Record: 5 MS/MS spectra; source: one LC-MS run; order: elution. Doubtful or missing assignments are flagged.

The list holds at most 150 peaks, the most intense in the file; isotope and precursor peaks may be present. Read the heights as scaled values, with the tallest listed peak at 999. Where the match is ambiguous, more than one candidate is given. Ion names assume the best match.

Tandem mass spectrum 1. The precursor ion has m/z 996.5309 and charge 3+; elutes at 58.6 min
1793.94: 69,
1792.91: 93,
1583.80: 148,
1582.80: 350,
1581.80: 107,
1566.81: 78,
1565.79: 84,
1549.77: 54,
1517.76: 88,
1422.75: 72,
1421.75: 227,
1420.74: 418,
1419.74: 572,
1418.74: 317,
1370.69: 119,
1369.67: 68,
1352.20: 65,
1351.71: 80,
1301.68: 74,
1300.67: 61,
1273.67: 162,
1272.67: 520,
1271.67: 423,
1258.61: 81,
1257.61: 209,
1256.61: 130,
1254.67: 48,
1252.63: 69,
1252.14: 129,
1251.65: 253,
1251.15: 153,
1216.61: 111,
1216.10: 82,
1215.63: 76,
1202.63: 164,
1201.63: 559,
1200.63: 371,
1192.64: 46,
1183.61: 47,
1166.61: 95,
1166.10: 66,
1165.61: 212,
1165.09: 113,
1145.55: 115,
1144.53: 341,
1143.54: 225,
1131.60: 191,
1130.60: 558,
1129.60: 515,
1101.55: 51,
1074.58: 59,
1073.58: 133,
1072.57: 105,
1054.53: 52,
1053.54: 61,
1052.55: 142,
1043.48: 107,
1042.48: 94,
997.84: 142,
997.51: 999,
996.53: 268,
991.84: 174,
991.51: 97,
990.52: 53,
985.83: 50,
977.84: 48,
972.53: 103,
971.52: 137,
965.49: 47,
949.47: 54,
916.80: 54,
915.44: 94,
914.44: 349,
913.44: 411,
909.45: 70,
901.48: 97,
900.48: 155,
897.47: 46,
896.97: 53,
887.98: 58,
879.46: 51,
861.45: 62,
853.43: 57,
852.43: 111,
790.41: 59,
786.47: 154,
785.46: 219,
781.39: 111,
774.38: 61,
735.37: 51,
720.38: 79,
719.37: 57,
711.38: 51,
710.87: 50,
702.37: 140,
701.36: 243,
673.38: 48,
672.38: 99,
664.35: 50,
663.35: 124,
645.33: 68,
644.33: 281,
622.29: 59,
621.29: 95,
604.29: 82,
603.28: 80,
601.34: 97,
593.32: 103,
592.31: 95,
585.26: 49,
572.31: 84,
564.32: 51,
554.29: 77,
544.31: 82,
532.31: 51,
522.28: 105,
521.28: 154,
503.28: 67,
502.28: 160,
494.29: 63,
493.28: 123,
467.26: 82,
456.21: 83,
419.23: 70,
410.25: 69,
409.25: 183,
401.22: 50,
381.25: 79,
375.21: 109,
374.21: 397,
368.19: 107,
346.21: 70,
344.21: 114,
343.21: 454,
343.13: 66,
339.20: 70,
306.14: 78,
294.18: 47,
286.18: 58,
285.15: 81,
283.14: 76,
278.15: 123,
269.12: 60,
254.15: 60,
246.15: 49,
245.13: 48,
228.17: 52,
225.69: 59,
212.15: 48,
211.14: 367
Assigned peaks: 644.33 y4; 781.39 y5 +H; 852.43 y6 +A; 965.49 y7 +L; 1052.55 y8 +S; 1165.61 y9 +L; 710.87 y12++ +PSA; 1549.77 y13 +E; 1793.94 y15 +PF; 1165.09 y20++; 1215.63 y21++ +T; 1251.15 y22++ +A; 1300.67 y23++ +V; 285.15 b3 +VGQ; 1192.64 b12; 1565.79 b15 +PFE; 368.19 b4-H2O; 467.26 b5-H2O; 990.52 b10-NH3; 1271.67 b13-H2O; 1272.67 b13-NH3; 1418.74 b14-H2O; 1419.74 b14-NH3; 645.33 y4 iso1; 853.43 y6 iso1; 1166.61 y9 iso1; 1251.65 y22++ iso1; 1252.14 y22++ iso2; 1273.67 b13-NH3 iso1; 1420.74 b14-NH3 iso1; 1421.75 b14-NH3 iso2; 1422.75 b14-NH3 iso3; 1566.81 b15 iso1
Suggested sequence: VGQTVATPRPGQPFEPSALSLAHPWWR isolated at M+2
Estimated probability: 0.99
Theoretical neutral mass: 2984.5409 Da
Explained intensity: 26%

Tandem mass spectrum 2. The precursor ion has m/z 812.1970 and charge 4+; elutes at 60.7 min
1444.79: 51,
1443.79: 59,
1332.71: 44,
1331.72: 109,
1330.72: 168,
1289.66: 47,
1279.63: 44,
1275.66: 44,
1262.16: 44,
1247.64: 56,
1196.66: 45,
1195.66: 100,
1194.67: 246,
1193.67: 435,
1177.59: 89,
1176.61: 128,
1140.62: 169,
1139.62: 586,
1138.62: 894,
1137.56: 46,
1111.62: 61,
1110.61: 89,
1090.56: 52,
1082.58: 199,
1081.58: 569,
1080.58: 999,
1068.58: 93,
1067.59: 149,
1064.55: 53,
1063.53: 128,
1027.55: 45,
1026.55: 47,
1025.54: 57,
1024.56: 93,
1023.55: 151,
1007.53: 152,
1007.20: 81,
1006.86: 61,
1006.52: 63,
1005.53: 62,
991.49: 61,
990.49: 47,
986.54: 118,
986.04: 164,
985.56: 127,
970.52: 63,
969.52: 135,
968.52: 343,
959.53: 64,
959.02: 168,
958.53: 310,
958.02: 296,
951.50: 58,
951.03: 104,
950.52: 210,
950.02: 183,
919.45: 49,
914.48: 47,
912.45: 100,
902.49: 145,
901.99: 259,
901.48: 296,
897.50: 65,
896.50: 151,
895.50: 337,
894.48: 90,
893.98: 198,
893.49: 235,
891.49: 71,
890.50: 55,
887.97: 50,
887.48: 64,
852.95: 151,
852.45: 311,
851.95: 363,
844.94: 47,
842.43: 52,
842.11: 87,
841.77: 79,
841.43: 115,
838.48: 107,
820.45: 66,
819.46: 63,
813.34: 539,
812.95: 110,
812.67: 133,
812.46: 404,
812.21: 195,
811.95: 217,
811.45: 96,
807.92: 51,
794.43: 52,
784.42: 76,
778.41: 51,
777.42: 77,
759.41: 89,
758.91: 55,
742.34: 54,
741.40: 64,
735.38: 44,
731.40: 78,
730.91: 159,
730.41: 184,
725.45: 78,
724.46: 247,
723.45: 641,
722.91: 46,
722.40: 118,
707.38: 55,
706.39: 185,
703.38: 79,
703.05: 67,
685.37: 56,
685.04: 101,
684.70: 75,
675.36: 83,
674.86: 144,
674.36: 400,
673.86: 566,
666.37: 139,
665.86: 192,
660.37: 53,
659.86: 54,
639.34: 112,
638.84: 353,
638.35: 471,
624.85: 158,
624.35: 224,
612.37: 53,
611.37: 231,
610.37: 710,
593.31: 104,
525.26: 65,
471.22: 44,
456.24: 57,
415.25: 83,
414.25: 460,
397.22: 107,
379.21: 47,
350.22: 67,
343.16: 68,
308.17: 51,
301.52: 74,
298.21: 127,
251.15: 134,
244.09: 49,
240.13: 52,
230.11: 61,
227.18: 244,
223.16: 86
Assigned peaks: 414.25 y4; 610.37 y6 +PV; 723.45 y7 +L; 838.48 y8 +D; 895.50 y9 +G; 1023.55 y10 +Q; 1080.58 y11 +G; 1193.67 y12 +L; 1330.72 y13 +H; 665.86 y13++; 1443.79 y14 +L; 722.40 y14++; 893.49 y18++; 950.02 y19++ +I; 985.56 y20++ +A; 703.05 y21+++ +H; 227.18 b2 +LL; 298.21 b3 +A; 968.52 b9; 1067.59 b10 +V; 1138.62 b11 +A; 1275.66 b12 +H; 638.35 b12++; 673.86 b13++ +A; 730.41 b14++ +I; 758.91 b15++ +G; 794.43 b16++ +A; 851.95 b17++ +D; 901.48 b18++ +V; 958.02 b19++ +L; 684.70 b20+++ +H; 741.40 b22+++ +LG; 397.22 y4-NH3; 1005.53 y10-H2O; 1006.52 y10-NH3; 951.50 b9-NH3; 811.95 p++++; 223.16 int LH-CO; 240.13 int PAA; 244.09 int GAD; 251.15 int LH; 308.17 int VAH; 343.16 int GADV; 350.22 int VLH; 379.21 int VAHA; 415.25 y4 iso1; 611.37 y6 iso1; 612.37 y6 iso2; 638.84 b12++ iso1; 639.34 b12++ iso2; 674.36 b13++ iso1; 674.86 b13++ iso2; 675.36 b13++ iso3; 685.04 b20+++ iso1; 685.37 b20+++ iso2; 703.38 y21+++ iso1; 722.91 y14++ iso1; 724.46 y7 iso1; 725.45 y7 iso2; 730.91 b14++ iso1; 759.41 b15++ iso1; 852.45 b17++ iso1; 852.95 b17++ iso2; 893.98 y18++ iso1; 894.48 y18++ iso2; 896.50 y9 iso1; 897.50 y9 iso2; 901.99 b18++ iso1; 902.49 b18++ iso2; 950.52 y19++ iso1; 951.03 y19++ iso2; 958.53 b19++ iso1; 959.02 b19++ iso2; 959.53 b19++ iso3; 969.52 b9 iso1; 970.52 b9 iso2; 1024.56 y10 iso1; 1081.58 y11 iso1; 1082.58 y11 iso2; 1139.62 b11 iso1; 1140.62 b11 iso2; 1194.67 y12 iso1; 1331.72 y13 iso1; 1332.71 y13 iso2; 1444.79 y14 iso1
Suggested sequence: LLAVNDRADVAHAIGADVLHLGQGDLPVPAAR isolated at M+1
Estimated probability: 0.99
Theoretical neutral mass: 3243.7476 Da
Explained intensity: 74%

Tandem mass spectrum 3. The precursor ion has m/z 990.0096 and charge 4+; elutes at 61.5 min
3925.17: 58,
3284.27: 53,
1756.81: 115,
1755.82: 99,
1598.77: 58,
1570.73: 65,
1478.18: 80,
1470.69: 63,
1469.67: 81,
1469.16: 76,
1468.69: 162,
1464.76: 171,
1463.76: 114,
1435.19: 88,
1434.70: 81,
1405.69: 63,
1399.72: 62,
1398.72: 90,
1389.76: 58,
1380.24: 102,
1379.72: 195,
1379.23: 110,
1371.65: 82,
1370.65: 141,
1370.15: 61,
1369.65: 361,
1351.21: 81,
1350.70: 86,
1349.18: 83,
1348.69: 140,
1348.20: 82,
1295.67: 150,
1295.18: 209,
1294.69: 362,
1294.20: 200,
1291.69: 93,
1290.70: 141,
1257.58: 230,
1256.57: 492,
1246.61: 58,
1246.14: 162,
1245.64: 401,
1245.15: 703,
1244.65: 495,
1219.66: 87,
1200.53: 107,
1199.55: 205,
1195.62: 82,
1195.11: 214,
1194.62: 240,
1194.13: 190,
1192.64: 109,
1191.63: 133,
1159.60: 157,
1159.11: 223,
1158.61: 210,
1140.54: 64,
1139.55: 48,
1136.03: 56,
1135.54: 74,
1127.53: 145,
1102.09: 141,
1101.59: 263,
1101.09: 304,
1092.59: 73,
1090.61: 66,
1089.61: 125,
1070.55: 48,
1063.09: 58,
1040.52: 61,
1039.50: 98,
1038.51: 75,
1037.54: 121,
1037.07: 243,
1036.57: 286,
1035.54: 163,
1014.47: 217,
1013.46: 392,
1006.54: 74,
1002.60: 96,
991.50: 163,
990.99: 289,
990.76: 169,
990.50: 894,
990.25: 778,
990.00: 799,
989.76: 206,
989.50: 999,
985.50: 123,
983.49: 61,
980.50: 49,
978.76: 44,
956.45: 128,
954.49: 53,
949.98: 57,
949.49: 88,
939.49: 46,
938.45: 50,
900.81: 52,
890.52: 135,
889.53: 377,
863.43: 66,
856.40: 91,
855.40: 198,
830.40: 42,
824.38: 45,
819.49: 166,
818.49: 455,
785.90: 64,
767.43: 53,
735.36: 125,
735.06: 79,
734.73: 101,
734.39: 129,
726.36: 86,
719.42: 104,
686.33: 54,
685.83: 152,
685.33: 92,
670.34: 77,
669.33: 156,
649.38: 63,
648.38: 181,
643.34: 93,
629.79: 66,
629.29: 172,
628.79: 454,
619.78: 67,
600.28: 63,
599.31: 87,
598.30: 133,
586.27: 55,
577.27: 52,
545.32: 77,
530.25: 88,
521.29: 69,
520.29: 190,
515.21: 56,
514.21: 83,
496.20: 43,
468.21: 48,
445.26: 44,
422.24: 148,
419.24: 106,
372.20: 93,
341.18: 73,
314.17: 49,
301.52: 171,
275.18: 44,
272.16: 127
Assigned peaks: 419.24 y3 +PFR; 520.29 y4 +T; 648.38 y5 +K; 818.49 y7 +GL; 889.53 y8 +A; 445.26 y8++; 1002.60 y9 +L; 545.32 y10++ +S; 767.43 y14++; 1036.57 y19++; 1101.09 y20++ +E; 734.39 y20+++; 1158.61 y21++ +D; 1194.13 y22++ +A; 1244.65 y23++ +T; 1294.20 y24++ +V; 1350.70 y25++ +L; 900.81 y25+++; 1379.23 y26++ +G; 372.20 b3 +RTN; 598.30 b5 +PE; 669.33 b6 +A; 726.36 b7 +G; 855.40 b8 +E; 956.45 b9 +T; 1013.46 b10 +G; 1199.55 b11 +W; 600.28 b11++; 1256.57 b12 +G; 628.79 b12++; 1369.65 b13 +L; 685.33 b13++; 1468.69 b14 +V; 1755.82 b17 +TAD; 1092.59 y20-NH3++; 1463.76 y27-NH3++; 619.78 b12-H2O++; 1469.16 b28-NH3++; 985.50 p-NH3++++; 989.76 p++++; 272.16 int VTA; 521.29 y4 iso1; 629.29 b12++ iso1; 629.79 b12++ iso2; 649.38 y5 iso1; 670.34 b6 iso1; 685.83 b13++ iso1; 686.33 b13++ iso2; 734.73 y20+++ iso1; 735.06 y20+++ iso2; 856.40 b8 iso1; 1014.47 b10 iso1; 1037.07 y19++ iso1; 1101.59 y20++ iso1; 1102.09 y20++ iso2; 1159.11 y21++ iso1; 1194.62 y22++ iso1; 1245.15 y23++ iso1; 1245.64 y23++ iso2; 1246.14 y23++ iso3; 1257.58 b12 iso1; 1351.21 y25++ iso1; 1370.65 b13 iso1; 1371.65 b13 iso2; 1379.72 y26++ iso1; 1469.67 b28-NH3++ iso1; 1756.81 b17 iso1
Suggested sequence: RTNPEAGETGWGLVTADEPMRPGTTLESLAGLKTPFR isolated at M+1
Estimated probability: 0.99
Theoretical neutral mass: 3954.9898 Da
Explained intensity: 52%

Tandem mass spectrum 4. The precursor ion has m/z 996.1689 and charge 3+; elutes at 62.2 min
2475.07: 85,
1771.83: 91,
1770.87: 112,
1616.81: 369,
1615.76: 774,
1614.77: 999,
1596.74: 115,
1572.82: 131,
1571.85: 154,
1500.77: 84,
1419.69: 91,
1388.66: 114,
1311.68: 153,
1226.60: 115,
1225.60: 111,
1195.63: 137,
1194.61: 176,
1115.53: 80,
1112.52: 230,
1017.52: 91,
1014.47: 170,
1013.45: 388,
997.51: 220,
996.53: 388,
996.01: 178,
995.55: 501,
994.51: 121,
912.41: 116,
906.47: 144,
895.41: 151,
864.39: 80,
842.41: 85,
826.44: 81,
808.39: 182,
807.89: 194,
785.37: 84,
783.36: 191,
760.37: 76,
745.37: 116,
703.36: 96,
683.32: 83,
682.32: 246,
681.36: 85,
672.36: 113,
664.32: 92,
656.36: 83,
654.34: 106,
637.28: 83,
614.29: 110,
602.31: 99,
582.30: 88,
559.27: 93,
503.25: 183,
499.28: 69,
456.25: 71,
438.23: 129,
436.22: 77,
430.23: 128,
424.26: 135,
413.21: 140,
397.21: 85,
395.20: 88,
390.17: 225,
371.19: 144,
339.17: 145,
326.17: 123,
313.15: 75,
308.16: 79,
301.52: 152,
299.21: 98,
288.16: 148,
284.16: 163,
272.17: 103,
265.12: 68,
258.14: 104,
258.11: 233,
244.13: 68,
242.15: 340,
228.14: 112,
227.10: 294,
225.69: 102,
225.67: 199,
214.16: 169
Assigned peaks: 413.21 y3 +HEK; 313.15 y5++ +PD; 682.32 y6 +G; 783.36 y7 +T; 912.41 y8 +E; 1013.45 y9 +T; 1112.52 y10 +V; 1225.60 y11 +L; 1388.66 y12 +Y; 1614.77 y14 +PE; 807.89 y14++; 1770.87 y16 +GV; 430.23 b4; 559.27 b5 +E; 672.36 b6 +L; 1419.69 b27++; 258.14 y2-H2O; 395.20 y3-H2O; 664.32 y6-H2O; 1596.74 y14-H2O; 284.16 b3-H2O; 654.34 b6-H2O; 826.44 b8-H2O; 228.14 int GLG; 244.13 int TAA; 258.11 int AEG; 308.16 int VPE-H2O; 326.17 int VPE; 371.19 int LQE; 390.17 int PEY; 503.25 int PEYL; 683.32 y6 iso1; 808.39 y14++ iso1; 1226.60 y11 iso1; 1615.76 y14 iso1
Suggested sequence: TSLQELTAAEGLGVPEYLVTETGPDHEK isolated at M+2
Estimated probability: 0.99
Theoretical neutral mass: 2983.4662 Da
Explained intensity: 48%

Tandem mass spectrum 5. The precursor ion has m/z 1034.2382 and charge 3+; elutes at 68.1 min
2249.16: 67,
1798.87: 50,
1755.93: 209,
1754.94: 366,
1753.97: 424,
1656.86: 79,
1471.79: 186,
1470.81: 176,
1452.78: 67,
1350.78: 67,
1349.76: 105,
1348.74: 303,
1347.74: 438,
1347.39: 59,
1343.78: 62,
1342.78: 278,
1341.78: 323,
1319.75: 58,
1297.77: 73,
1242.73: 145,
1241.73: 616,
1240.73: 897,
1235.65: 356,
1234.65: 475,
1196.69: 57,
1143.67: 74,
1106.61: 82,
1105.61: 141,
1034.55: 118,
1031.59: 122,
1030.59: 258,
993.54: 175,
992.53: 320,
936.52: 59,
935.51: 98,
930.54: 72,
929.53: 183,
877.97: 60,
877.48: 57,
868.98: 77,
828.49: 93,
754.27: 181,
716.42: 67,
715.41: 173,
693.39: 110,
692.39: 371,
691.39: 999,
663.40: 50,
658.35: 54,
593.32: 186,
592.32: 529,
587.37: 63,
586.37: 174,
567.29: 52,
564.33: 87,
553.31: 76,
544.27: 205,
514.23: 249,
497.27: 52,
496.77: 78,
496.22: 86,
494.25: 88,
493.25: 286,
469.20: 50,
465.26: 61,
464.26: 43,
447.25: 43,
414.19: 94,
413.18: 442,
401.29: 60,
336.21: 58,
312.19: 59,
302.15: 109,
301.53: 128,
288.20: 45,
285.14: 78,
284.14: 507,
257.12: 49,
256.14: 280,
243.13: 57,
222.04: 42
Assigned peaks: 288.20 y2 +LR; 401.29 y3 +I; 586.37 y5 +GQ; 715.41 y6 +E; 828.49 y7 +I; 929.53 y8 +T; 1030.59 y9 +T; 1143.67 y10 +I; 1240.73 y11 +P; 1341.78 y12 +T; 1470.81 y13 +E; 1753.97 y15 +PW; 877.48 y15++; 257.12 b3 +(cam)-AGA; 493.25 b5 +VH; 592.32 b6 +V; 691.39 b7 +V; 935.51 b9 +PF; 992.53 b10 +G; 496.77 b10++; 1105.61 b11 +L; 553.31 b11++; 1234.65 b12 +E; 1347.74 b13 +I; 1452.78 y13-H2O; 465.26 a5; 1319.75 a13; 243.13 int LE; 256.14 int PW-CO; 284.14 int PW; 312.19 int TPI; 336.21 int VHV; 413.18 int PWE; 514.23 int PWET; 544.27 int PFGLE; 285.14 int PW iso1; 414.19 int PWE iso1; 494.25 b5 iso1; 587.37 y5 iso1; 593.32 b6 iso1; 692.39 b7 iso1; 716.42 y6 iso1; 930.54 y8 iso1; 993.54 b10 iso1; 1106.61 b11 iso1; 1235.65 b12 iso1; 1241.73 y11 iso1; 1242.73 y11 iso2; 1342.78 y12 iso1; 1343.78 y12 iso2; 1348.74 b13 iso1
Suggested sequence: (cam)-AGAVHVVPFGLEIPWETPITTIEGQILR
Estimated probability: 0.35
Also possible: (cam)-AGAVHVVPFGLEIPWETPITTIEGQLLR (0.35)
Mass alone cannot separate the I and L versions.

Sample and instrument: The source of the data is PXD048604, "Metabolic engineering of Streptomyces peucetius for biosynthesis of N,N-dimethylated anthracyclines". The specimen is from Streptomyces peucetius subsp. caesius. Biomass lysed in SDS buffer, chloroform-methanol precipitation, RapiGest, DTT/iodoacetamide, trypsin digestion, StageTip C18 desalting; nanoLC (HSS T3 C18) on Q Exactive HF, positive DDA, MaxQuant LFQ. Protease: trypsin. Instrument = Q Exactive HF; fragmentation = HCD.